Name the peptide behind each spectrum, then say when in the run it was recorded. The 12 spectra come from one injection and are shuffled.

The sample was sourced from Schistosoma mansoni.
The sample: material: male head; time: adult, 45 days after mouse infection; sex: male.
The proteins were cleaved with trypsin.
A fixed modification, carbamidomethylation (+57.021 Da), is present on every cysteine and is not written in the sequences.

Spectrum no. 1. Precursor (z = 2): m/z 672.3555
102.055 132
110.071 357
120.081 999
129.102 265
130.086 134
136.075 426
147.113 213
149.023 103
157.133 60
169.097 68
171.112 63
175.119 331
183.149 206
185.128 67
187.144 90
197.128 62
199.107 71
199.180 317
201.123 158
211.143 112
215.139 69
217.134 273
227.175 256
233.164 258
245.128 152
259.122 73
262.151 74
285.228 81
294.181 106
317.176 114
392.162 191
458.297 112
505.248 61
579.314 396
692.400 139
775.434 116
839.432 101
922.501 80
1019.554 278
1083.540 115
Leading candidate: LFPFM(+15.99)LPSTFK
Confidence in the match: high, 99%
Lower-ranked matches: none found
Assignments: F immonium (120.081), y1-H2O (129.102), y1-NH3 (130.086), y1 (147.113), a2 (233.164), y2 (294.181), PFM(+15.99) internal (392.162), PFM(+15.99)L internal (505.248), y5 (579.314), y6 (692.400), y7-CH4SO (775.434), y7 (839.432), y8-CH4SO (922.501), y9-CH4SO (1019.554)
Retention time: 159.9 min

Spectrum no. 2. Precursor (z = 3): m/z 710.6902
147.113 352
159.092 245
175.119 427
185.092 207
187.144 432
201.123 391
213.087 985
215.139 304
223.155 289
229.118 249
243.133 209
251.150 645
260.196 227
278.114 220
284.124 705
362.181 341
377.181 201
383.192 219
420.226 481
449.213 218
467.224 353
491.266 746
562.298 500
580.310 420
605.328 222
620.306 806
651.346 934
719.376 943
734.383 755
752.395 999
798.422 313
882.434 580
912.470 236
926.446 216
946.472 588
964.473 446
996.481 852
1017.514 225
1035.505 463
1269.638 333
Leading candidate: HLESIATPDAVNYVEACLK
Confidence in the match: high, 99%
Lower-ranked matches: none found
Assignments: y1 (147.113), PD-CO internal (185.092), SI internal (201.123), PD internal (213.087), LE-CO internal (215.139), a2 (223.155), VE internal (229.118), LE internal (243.133), b2 (251.150), y2 (260.196), NY internal (278.114), PDA internal (284.124), b3-H2O (362.181), VNY internal (377.181), PDAV internal (383.192), y3 (420.226), b4-H2O (449.213), b4 (467.224), y4 (491.266), b5-H2O (562.298), b5 (580.310), y5 (620.306), b6 (651.346), y6 (719.376), b7-H2O (734.383), b7 (752.395), y7 (882.434), b9 (964.473), y8 (996.481), b10 (1035.505)
Retention time: 139.9 min

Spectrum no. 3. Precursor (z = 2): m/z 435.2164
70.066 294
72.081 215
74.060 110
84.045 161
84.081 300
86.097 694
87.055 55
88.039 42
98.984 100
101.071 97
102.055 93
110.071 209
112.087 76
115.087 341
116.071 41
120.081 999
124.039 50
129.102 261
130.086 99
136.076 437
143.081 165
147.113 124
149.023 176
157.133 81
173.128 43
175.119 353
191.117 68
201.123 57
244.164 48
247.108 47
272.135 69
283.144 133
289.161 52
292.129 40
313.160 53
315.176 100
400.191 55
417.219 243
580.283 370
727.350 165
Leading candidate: AAFYQNR
Confidence in the match: high, 99%
Lower-ranked matches: none found
Assignments: Q-NH3 immonium (84.045), N immonium (87.055), Q immonium (101.071), R-NH3 immonium (112.087), a2 (115.087), F immonium (120.081), Y immonium (136.076), b2 (143.081), y1 (175.119), y2 (289.161), YQ internal (292.129), y3-NH3 (400.191), y3 (417.219), y4 (580.283), y5 (727.350)
Retention time: 22.0 min

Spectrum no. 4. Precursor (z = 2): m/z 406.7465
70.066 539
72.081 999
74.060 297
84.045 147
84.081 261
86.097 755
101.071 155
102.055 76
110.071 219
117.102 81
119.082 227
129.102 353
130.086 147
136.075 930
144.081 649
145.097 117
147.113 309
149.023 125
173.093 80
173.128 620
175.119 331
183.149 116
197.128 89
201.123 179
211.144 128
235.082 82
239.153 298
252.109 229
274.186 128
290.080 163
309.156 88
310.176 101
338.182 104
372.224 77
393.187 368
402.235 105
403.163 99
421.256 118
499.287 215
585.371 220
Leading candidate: TVLPPSAK
Confidence in the match: high, 99%
Lower-ranked matches: none found
Assignments: P immonium (70.066), V immonium (72.081), a1 (74.060), K-NH3 immonium (84.081), L/I immonium (86.097), y1-H2O (129.102), y1-NH3 (130.086), y1 (147.113), a2 (173.128), LP-CO internal (183.149), b2 (201.123), LP internal (211.144), y4 (402.235), y5 (499.287)
Retention time: 22.4 min

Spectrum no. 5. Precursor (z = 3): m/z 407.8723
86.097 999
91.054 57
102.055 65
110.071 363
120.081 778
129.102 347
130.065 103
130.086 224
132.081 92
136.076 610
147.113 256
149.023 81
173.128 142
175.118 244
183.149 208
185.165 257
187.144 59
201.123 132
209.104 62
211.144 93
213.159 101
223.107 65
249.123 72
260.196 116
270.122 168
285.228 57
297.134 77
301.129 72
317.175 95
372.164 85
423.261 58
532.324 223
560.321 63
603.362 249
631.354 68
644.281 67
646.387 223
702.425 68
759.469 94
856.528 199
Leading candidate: QWFEAHYLK
Confidence in the match: high, 99%
Lower-ranked matches: none found
Assignments: L/I immonium (86.097), E immonium (102.055), H immonium (110.071), F immonium (120.081), y1-H2O (129.102), y1-NH3 (130.086), Y immonium (136.076), y1 (147.113), AH internal (209.104), y2 (260.196), b2-H2O (297.134), HY internal (301.129), AHY internal (372.164), y3 (423.261), y4 (560.321), y5 (631.354), b5-H2O (644.281)
Retention time: 78.2 min

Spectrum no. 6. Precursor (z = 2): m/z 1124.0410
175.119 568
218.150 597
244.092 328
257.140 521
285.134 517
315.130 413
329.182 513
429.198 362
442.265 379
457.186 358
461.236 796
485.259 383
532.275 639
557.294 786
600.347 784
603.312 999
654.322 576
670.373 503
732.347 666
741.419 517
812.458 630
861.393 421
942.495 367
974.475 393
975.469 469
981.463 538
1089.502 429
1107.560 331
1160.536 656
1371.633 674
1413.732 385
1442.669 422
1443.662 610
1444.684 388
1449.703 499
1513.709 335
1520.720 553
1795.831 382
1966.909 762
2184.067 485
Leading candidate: KLEADLAAM(+15.99)QADLEEAANEAK
Confidence in the match: high, 99%
Lower-ranked matches: none found
Assignments: y2 (218.150), NE internal (244.092), QAD internal (315.130), y3-H2O (329.182), LEAD internal (429.198), b4 (442.265), y4 (461.236), y5 (532.275), b5 (557.294), y6 (603.312), b6 (670.373), y7 (732.347), b7 (741.419), b8 (812.458), y8 (861.393), y9 (974.475), y10 (1089.502), y11 (1160.536), y13-CH4SO (1371.633), y14-CH4SO (1442.669), y14-CH4SO M+1 (1443.662), y15-CH4SO (1513.709)
Retention time: 110.3 min

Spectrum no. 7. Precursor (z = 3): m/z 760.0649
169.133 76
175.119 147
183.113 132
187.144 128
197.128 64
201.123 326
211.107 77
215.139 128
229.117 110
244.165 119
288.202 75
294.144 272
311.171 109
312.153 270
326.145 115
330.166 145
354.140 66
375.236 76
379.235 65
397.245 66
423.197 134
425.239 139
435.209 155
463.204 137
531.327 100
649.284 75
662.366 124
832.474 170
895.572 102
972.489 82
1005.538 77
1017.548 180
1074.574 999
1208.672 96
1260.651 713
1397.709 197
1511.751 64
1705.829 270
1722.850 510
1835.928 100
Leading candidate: EVTLIPNNHWGGQGLMGVSIR
Confidence in the match: high, 99%
Lower-ranked matches: none found
Assignments: y1 (175.119), TL-CO internal (187.144), TL-H2O internal (197.128), a2 (201.123), b2-H2O (211.107), TL internal (215.139), b2 (229.117), y2 (288.202), b3-H2O (312.153), PNN internal (326.145), b3 (330.166), y3 (375.236), b4-H2O (425.239), PNNH internal (463.204), y5 (531.327), PNNHW internal (649.284), y6 (662.366), y8 (832.474), y10 (1017.548), y11 (1074.574), y12 (1260.651), y13 (1397.709), y14 (1511.751), y16-NH3 (1705.829), y16 (1722.850), y17 (1835.928)
Retention time: 145.1 min

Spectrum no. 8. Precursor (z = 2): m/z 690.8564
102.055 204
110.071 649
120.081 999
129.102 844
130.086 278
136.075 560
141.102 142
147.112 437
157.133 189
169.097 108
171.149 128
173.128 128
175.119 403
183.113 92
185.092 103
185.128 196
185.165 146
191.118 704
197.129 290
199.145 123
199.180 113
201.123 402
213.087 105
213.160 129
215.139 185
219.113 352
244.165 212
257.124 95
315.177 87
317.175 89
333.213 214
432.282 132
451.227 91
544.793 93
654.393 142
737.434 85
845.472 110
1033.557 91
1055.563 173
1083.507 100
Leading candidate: AFETSGENIVSVK
Confidence in the match: high, 99%
Lower-ranked matches: none found
Assignments: E immonium (102.055), F immonium (120.081), y1-H2O (129.102), y1-NH3 (130.086), y1 (147.112), a2 (191.118), b2 (219.113), y3 (333.213), y4 (432.282), y8 (845.472), y10 (1033.557)
Retention time: 73.6 min

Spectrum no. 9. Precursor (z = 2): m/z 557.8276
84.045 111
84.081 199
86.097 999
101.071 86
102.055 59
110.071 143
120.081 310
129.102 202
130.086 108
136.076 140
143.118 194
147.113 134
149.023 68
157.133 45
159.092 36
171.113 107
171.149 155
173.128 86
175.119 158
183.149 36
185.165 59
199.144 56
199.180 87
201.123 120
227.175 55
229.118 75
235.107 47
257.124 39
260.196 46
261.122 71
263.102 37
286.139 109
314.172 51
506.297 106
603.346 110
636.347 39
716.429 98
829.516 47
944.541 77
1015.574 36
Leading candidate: VADLISELVR
Confidence in the match: high, 99%
Lower-ranked matches: none found
Assignments: E-H2O immonium (84.045), L/I immonium (86.097), E immonium (102.055), a2 (143.118), b2 (171.113), IS-CO internal (173.128), y1 (175.119), LI-CO internal (199.180), IS internal (201.123), LI internal (227.175), DL internal (229.118), b3 (286.139), y5 (603.346), y6 (716.429), y7 (829.516), y8 (944.541), y9 (1015.574)
Retention time: 130.7 min

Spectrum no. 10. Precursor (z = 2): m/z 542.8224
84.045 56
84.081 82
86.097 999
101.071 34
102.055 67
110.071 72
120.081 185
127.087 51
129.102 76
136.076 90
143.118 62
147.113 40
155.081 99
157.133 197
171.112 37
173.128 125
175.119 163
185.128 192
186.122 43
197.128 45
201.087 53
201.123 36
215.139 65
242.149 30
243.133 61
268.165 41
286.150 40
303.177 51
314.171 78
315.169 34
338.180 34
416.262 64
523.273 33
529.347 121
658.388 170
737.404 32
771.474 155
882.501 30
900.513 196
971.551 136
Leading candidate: IAELELLQR
Confidence in the match: high, 99%
Lower-ranked matches: none found
Assignments: E-H2O immonium (84.045), L/I immonium (86.097), Q immonium (101.071), E immonium (102.055), a2 (157.133), y1 (175.119), b2 (185.128), AE internal (201.087), EL-CO internal (215.139), LQ internal (242.149), EL internal (243.133), y2-NH3 (286.150), y2 (303.177), b3 (314.171), y3 (416.262), y4 (529.347), y5 (658.388), y6 (771.474), y7-H2O (882.501), y7 (900.513), y8 (971.551)
Retention time: 99.5 min

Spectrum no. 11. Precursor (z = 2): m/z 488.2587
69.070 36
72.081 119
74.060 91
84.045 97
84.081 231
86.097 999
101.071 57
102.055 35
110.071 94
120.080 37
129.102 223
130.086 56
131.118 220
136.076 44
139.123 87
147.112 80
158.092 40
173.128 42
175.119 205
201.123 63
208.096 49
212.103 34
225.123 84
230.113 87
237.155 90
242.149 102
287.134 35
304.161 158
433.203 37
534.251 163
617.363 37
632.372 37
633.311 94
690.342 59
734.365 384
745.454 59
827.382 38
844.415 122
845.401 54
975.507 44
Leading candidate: IQTVTEER
Confidence in the match: high, 99%
Lower-ranked matches: none found
Assignments: V immonium (72.081), T immonium (74.060), E-H2O immonium (84.045), L/I immonium (86.097), Q immonium (101.071), E immonium (102.055), y1-NH3 (158.092), TV-CO internal (173.128), y1 (175.119), TV internal (201.123), QT-H2O internal (212.103), b2-NH3 (225.123), QT internal (230.113), b2 (242.149), y2-NH3 (287.134), y2 (304.161), y3 (433.203), y4 (534.251), y6 (734.365), y7-H2O (844.415), y7-NH3 (845.401), p (975.507)
Retention time: 18.0 min

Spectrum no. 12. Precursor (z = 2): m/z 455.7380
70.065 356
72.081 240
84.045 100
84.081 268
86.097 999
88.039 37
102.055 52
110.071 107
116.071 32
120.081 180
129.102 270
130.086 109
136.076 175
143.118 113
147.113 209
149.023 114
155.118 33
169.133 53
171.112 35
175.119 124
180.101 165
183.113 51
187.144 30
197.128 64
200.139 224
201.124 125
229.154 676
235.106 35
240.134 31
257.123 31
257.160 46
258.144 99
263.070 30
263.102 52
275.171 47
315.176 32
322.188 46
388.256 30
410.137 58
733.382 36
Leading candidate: LM(+15.99)DFIQK
Confidence in the match: high, 99%
Lower-ranked matches: none found
Assignments: Q-NH3 immonium (84.045), K-NH3 immonium (84.081), L/I immonium (86.097), D immonium (88.039), F immonium (120.081), y1-H2O (129.102), y1-NH3 (130.086), y1 (147.113), b2-CH4SO (197.128), y2-H2O (257.160), y2-NH3 (258.144), y2 (275.171), y3 (388.256), M(+15.99)DF internal (410.137)
Retention time: 44.6 min